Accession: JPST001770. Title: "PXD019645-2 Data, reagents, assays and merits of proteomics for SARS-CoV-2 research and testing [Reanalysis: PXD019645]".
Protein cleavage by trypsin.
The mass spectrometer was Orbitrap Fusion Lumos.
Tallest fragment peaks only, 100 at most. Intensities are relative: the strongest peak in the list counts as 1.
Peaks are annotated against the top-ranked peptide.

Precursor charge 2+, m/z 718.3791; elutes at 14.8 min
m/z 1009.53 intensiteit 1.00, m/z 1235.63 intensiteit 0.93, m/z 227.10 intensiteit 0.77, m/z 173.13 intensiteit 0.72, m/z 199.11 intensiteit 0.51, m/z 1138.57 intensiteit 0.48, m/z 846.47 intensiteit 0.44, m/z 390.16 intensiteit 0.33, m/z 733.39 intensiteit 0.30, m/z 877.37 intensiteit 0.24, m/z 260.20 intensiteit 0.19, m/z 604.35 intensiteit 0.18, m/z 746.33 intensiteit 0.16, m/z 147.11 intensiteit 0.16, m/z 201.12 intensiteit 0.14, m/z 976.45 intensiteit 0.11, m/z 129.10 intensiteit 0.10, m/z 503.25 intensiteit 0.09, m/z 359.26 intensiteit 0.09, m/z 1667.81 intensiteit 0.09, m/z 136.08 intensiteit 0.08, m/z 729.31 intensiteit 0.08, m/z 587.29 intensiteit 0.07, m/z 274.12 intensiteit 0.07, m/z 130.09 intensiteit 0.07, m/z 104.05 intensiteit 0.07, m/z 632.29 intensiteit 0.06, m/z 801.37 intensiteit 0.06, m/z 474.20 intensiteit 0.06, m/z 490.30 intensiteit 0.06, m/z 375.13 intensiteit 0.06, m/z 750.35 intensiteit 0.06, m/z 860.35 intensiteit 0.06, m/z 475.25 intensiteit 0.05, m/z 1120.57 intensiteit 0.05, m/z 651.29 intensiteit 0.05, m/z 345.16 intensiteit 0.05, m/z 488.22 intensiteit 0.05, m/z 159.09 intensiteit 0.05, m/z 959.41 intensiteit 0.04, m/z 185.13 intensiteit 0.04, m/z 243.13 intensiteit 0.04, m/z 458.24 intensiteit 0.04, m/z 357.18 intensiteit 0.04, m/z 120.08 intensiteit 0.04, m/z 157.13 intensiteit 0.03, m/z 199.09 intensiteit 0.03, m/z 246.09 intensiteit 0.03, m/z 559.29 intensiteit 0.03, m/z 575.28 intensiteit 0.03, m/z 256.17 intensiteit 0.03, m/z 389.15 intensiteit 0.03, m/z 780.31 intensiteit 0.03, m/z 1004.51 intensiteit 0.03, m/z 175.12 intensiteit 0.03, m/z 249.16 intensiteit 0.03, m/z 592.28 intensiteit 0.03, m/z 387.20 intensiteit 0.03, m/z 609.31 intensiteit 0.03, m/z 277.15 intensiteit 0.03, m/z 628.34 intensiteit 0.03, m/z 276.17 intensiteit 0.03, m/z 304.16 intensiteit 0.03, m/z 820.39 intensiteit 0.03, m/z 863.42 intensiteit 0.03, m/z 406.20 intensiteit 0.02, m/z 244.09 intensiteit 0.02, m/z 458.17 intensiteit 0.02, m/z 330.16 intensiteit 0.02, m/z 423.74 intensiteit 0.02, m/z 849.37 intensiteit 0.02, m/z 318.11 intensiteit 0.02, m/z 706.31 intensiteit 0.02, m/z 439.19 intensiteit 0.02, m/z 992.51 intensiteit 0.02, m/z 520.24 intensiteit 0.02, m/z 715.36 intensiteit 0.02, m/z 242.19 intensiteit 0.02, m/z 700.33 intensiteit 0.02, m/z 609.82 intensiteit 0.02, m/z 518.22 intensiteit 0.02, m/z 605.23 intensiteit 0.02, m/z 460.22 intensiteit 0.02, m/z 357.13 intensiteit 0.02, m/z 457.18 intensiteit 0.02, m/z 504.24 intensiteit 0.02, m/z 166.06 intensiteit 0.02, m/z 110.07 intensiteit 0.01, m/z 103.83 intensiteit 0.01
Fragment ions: 147.11 is y1 +K; 260.20 is y2 +I; 359.26 is y3 +V; 490.30 is y4 +M; 604.35 is y5 +N; 733.39 is y6 +E; 846.47 is y7 +L; 423.74 is y7++; 1009.53 is y8 +Y; 1138.57 is y9 +E; 1235.63 is y10 +P; 201.12 is b2 +SL; 129.10 is y1-H2O; 130.09 is y1-NH3; 242.19 is y2-H2O; 992.51 is y8-NH3; 1120.57 is y9-H2O; 173.13 is a2; 199.11 is int. PE-CO; 227.10 is int. PE; 243.13 is int. LE; 244.09 is int. EN; 246.09 is int. NM; 249.16 is int. YL-CO; 277.15 is int. YL; 345.16 is int. NMV; 357.18 is int. LEN; 375.13 is int. ENM; 390.16 is int. PEY; 406.20 is int. EYL; 458.24 is int. NMVI; 474.20 is int. ENMV; 488.22 is int. LENM; 520.24 is int. YLEN; 632.29 is int. PEYLE; 746.33 is int. PEYLEN; 104.05 is immonium M; 136.08 is immonium Y
Sequence: SLPEYLENMVIK (0.99)
Molecular formula: C65H106N14O20S; Calculated monoisotopic mass: 1434.7429 Da; Precursor mass error: +0.6 ppm; Backbone bonds with an ion: 10 of 11; Precursor neutral mass: 1434.744 Da